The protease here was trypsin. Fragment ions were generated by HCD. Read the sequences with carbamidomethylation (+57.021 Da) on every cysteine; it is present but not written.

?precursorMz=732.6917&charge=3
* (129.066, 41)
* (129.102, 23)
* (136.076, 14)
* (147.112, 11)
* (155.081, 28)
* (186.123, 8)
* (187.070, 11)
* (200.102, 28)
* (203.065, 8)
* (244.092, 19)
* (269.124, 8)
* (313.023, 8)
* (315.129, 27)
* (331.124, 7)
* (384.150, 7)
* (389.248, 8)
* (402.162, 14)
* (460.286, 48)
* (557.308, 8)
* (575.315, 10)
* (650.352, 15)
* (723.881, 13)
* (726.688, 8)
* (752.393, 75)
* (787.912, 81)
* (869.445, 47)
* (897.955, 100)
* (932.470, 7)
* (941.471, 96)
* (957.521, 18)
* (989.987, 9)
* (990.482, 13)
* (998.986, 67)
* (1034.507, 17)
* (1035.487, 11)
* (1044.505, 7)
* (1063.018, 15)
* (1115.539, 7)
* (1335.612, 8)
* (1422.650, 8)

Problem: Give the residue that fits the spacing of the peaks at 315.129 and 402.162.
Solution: Between the peaks lies a gap of 87.033, matching serine (S), for which the residue mass is 87.032.

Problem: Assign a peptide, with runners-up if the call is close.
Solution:
1. AGADSGYAGFWRPWVDAGGKK 0.99

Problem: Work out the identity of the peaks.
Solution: y1 (147.112), y4 (389.248), y5 (460.286), y6 (575.315), y9 (957.521), y10(2+) (557.308), y11(2+) (650.352), y12(2+) (723.881), y13(2+) (752.393), y14(2+) (787.912), y15(2+) (869.445), y16(2+) (897.955), y17(2+) (941.471), y18(2+) (998.986), y19(2+) (1034.507), y20(2+) (1063.018), b2 (129.066), b3 (200.102), b4 (315.129), b5 (402.162), y1-18 (129.102), y17-18(2+) (932.470), y18-18(2+) (989.987), y18-17(2+) (990.482), b5-18 (384.150), prec-18(3+) (726.688), int GK (186.123), int AD (187.070), int DS (203.065), int GAD (244.092), int GADS (331.124), immonium Y (136.076)

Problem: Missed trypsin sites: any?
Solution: The number of missed sites is 1: after K20.